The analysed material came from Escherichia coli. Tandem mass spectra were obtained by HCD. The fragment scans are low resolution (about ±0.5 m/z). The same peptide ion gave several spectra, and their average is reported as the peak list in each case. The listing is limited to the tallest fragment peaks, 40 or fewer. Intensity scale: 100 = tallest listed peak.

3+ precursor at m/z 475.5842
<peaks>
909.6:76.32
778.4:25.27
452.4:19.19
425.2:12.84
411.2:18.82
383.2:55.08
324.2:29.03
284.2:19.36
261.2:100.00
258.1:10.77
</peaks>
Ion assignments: 261.2 is y2 +NK | 909.6 is y8 | 778.4 is y7-18
Assignment: LDADTLVIADHNK [low]